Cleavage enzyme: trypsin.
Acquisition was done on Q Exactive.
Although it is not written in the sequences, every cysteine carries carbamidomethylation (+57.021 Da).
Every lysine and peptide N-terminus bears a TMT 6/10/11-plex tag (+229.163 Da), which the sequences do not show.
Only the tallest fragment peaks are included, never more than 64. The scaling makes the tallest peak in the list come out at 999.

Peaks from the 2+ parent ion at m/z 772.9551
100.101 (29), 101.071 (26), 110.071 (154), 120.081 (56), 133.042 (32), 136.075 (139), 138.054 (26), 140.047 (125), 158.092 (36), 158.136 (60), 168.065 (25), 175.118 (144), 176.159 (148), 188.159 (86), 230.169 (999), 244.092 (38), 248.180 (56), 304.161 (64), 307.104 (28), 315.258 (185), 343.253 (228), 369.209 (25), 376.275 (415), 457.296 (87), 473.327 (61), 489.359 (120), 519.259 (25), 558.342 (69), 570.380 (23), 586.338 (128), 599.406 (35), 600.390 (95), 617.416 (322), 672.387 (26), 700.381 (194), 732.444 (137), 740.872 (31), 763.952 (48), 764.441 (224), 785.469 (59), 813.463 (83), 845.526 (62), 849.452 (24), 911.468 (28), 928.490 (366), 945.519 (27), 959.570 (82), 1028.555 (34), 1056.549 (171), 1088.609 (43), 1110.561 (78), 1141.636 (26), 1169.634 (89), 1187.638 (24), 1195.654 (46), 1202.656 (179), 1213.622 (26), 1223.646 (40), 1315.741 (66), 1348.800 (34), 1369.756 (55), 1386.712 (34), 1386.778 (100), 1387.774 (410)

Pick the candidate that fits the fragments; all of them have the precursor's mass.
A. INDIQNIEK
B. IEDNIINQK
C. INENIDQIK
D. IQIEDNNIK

Pick C, INENIDQIK. The counts of b and y ions that match are 8 for A, 4 for B, 16 for C and 6 for D.

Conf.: 99%
Peak identities:
230.169	whole tag
376.275	y1
928.490	b6
617.416	y3
343.253	b1
764.441	precursor-NH3++
700.381	b4
315.258	a1
1202.656	y8
1056.549	b7
732.444	y4
586.338	b3
489.359	y2
600.390	y3-NH3
1169.634	b8
457.296	b2
813.463	b5
959.570	y6
558.342	a3
845.526	y5
785.469	a5
763.952	precursor-H2O++
1088.609	y7
244.092	internal NE
599.406	y3-H2O
1028.555	a7
911.468	b6-NH3
1141.636	a8
101.071	imm Q
672.387	a4